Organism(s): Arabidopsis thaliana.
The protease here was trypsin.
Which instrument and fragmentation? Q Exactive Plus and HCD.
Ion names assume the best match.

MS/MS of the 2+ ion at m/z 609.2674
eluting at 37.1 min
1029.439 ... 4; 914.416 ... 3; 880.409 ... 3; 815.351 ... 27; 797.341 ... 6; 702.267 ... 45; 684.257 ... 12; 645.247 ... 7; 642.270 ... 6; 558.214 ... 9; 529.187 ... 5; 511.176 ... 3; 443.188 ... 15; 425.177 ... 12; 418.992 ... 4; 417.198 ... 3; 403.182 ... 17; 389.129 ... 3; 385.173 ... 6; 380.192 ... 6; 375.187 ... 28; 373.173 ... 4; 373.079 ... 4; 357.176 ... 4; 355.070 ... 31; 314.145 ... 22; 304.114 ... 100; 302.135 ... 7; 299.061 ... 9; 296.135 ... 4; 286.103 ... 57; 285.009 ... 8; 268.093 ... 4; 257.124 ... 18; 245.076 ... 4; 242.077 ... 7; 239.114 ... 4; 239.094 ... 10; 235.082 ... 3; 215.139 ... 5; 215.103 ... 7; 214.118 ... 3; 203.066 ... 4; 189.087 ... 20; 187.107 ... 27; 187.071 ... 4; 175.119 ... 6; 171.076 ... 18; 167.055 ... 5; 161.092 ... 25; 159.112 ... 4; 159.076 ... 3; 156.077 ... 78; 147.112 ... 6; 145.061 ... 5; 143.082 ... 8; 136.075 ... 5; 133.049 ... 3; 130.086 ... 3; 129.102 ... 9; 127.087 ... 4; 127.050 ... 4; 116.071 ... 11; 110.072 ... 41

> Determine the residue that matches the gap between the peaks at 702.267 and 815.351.
Difference 113.084, in line with leucine or isoleucine (L/I) (residue mass 113.084).

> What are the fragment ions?
| m/z | ion |
|---|---|
| 156.077 | y1 +H |
| 257.124 | y2 +T |
| 314.145 | y3 +G |
| 443.188 | y4 +E |
| 558.214 | y5 +D |
| 645.247 | y6 +S |
| 702.267 | y7 +G |
| 815.351 | y8 +I |
| 914.416 | y9 +V |
| 1029.439 | y10 +D |
| 189.087 | b2 +TS |
| 304.114 | b3 +D |
| 403.182 | b4 +V |
| 239.114 | y2-H2O |
| 296.135 | y3-H2O |
| 425.177 | y4-H2O |
| 684.257 | y7-H2O |
| 797.341 | y8-H2O |
| 171.076 | b2-H2O |
| 286.103 | b3-H2O |
| 385.173 | b4-H2O |
| 161.092 | a2 |
| 375.187 | a4 |
| 127.050 | internal GS-H2O |
| 145.061 | internal GS |
| 159.076 | internal GT |
| 187.071 | internal EG |
| 187.107 | internal DV-CO |
| 203.066 | internal SD |
| 215.103 | internal DV |
| 245.076 | internal DE |
| 302.135 | internal SDV |
| 373.173 | internal IGSD |
| 389.129 | internal GSDE |
| 110.072 | H immonium |

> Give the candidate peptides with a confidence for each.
{"TSDVIGSDEGTH": 0.99}

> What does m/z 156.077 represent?
Peak m/z 156.077 -> y1: the last residue (H), charge 1+.